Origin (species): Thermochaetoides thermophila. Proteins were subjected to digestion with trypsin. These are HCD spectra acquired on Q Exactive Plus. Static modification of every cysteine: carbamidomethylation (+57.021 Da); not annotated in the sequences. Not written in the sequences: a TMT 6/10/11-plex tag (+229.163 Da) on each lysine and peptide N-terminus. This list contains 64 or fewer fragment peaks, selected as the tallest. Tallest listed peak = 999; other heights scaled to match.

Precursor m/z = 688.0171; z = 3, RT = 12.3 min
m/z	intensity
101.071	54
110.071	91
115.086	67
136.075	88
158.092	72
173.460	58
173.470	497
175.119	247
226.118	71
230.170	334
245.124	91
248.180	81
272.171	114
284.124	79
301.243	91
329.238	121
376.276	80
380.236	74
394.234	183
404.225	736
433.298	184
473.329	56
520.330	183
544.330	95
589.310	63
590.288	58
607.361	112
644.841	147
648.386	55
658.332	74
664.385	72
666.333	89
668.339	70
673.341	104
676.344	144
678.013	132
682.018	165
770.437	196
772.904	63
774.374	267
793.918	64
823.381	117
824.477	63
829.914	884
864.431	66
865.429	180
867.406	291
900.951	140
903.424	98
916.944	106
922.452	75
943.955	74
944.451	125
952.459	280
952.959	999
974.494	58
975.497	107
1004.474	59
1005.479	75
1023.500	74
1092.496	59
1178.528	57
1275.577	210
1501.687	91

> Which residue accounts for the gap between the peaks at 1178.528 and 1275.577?
Gap: 97.049 | Match: proline (P) | Residue mass: 97.053

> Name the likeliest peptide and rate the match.
* VSGASRPSSTESPADAASR | 99%

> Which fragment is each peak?
  158.09 y1-NH3
  175.12 y1
  230.17 tag ion
  245.12 y2-NH3
  284.12 internal PAD
  301.24 a1
  329.24 b1
  394.23 b6 2+
  404.23 y4
  544.33 b4
  590.29 y6
  644.84 b11 2+
  682.02 precursor-H2O 3+
  770.44 b6-NH3
  774.37 y8
  829.91 b15 2+
  865.43 b16 2+
  867.41 y18 2+
  900.95 b17 2+
  903.42 y9
  1004.47 y10
  1178.53 y12
  1275.58 y13
  1501.69 y15-NH3

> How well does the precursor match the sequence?
Theoretical m/z = 688.0169, thus error = +0.2 ppm.